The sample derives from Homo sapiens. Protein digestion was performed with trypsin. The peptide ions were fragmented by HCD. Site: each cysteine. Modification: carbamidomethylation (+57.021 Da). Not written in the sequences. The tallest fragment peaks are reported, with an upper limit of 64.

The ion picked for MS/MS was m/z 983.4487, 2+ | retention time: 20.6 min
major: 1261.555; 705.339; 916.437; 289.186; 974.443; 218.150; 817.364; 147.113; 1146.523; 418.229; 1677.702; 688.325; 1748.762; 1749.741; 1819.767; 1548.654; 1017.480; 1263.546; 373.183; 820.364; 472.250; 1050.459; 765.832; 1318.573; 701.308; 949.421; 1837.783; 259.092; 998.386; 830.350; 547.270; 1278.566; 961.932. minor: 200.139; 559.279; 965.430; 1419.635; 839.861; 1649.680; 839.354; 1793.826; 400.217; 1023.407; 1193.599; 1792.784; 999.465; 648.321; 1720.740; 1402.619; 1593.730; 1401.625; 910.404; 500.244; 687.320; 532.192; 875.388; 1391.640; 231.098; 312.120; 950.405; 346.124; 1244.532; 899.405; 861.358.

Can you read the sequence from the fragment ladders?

In neutral form, the 2+ precursor at m/z 983.4487 has a mass of 1964.883 Da.

Series: y; read from: C-terminus; start: water plus a proton (19.018):
y1 147.113: +128.095 = K
y2 218.150: +71.037 = A
y3 289.186: +71.036 = A
y4 418.229: +129.043 = E
y5 547.270: +129.041 = E
y6 648.321: +101.051 = T
y7 705.339: +57.018 = G
y8 820.364: +115.025 = a mass that would fit D
y9 949.421: +129.057 = E
y10 1050.459: +101.038 = T
y12 1278.566: +228.107 = a gap, perhaps D + L/I, or E + V, or M + P
Taking the last y ion from MH+ leaves 687.32 = a gap (residues unknown)

b ladder from the N-terminus, baseline proton = 1.007:
b? 373.183: +372.176 = a mass that would fit W + W
b? 472.250: +99.067 = V
b? 559.279: +87.029 = S
b? 688.325: +129.046 = E
b? 817.364: +129.039 = E
b? 916.437: +99.073 = V
b? 1017.480: +101.043 = T
b? 1146.523: +129.043 = E
b? 1261.555: +115.032 = a mass that would fit D
b? 1318.573: +57.018 = G
b? 1419.635: +101.062 = T
b? 1677.702: +258.067 = a mass that would fit E + E
b? 1819.767: +142.065 = a mass that would fit A + A
Taking water and the last b ion from MH+ leaves 128.11 = K

Together the steps give [gap 372.176]VSEEVTE[gap 115.032]GTEEAAK, with each open stretch written as its mass.

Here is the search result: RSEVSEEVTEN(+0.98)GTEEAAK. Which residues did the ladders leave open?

372.176 = RSE (calculated 372.176)
115.032 = N(+0.98) (calculated 115.027)
Whole peptide: calculated 1964.881 Da, measured 1964.883.

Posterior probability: 0.99
Peak assignments: 1261.555 b11 | 705.339 y7 | 916.437 b8 | 289.186 y3 | 974.443 prec-H2O²⁺ | 218.150 y2 | 817.364 b7 | 147.113 y1 | 1146.523 b10 | 418.229 y4 | 1677.702 b15 | 688.325 b6 | 1748.762 b16 | 1819.767 b17 | 1548.654 b14 | 1017.480 b9 | 373.183 b3 | 820.364 y8 | 472.250 b4 | 1050.459 y10 | 765.832 b14-H2O²⁺ | 1318.573 b12 | 701.308 b13-H2O²⁺ | 949.421 y9 | 259.092 int(EE) | 830.350 b15-H2O²⁺ | 547.270 y5 | 1278.566 y12 | 200.139 y2-H2O | 559.279 b5 | 1419.635 b13 | 839.861 b15²⁺+i | 839.354 b15²⁺ | 400.217 y4-H2O | 1792.784 y17-NH3 | 999.465 b9-H2O | 648.321 y6 | 1720.740 a16 | 1402.619 b13-H2O+i | 1593.730 y15 | 1401.625 b13-H2O | 910.404 b17²⁺ | 500.244 b9-H2O²⁺ | 687.320 y7-H2O | 231.098 int(TE) | 346.124 int(SEE) | 1244.532 b11-NH3 | 899.405 b8-NH3